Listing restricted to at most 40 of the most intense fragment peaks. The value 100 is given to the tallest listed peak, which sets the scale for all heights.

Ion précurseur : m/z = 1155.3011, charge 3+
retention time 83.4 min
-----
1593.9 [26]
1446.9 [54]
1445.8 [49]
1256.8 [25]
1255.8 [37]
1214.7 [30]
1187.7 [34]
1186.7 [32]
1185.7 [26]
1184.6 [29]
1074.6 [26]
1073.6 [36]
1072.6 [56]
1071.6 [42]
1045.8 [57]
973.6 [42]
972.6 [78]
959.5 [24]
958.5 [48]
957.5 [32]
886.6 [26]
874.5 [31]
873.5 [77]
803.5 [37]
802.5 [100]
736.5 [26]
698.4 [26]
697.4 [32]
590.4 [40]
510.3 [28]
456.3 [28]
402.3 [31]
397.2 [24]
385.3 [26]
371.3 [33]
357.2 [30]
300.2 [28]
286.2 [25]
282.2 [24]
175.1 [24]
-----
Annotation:
175.1  y1 +R
590.4  y6
802.5  y8 +PD
873.5  y9 +A
972.6  y10 +V
1071.6  y11 +V
1184.6  y12 +L
1255.8  y13 +A
1045.8  y21^2+
1186.7  y24^2+ +IPA
286.2  b3 +DGL
385.3  b4 +V
697.4  b7 +LQA
736.5  b17^2+
300.2  y3-NH3
357.2  a4
803.5  y8 isotope
874.5  y9 isotope
973.6  y10 isotope
1185.7  y12 isotope
1256.8  y13 isotope
Rank 1: DGLVLQAPGGGGAIPAPPLNSNLVALVVAPDTTAAAR [0.90]
Theoretical neutral mass: 3462.8835 Da
Precursor mass error: -0.6 ppm
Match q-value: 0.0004
Protein match: Uncharacterized protein (A0A913WQM6)
Protein positions: 206-242
Precursor neutral mass: 3462.881 Da
Stretches of unproven order: D1-L3, L5-A7, P8-A13, I14-A16, P18-V24, P30-D31, T32-A36

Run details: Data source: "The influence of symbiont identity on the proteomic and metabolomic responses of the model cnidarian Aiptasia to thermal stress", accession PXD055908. Species sampled: Exaiptasia diaphana. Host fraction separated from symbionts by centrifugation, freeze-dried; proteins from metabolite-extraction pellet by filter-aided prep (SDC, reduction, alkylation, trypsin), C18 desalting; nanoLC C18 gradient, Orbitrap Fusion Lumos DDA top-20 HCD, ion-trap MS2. Sample details: material: host tissue fraction (symbionts removed). enzyme=trypsin. Data were collected with HCD fragmentation on Orbitrap Fusion Lumos. Low-resolution MS/MS; allow 0.5 m/z on fragment masses.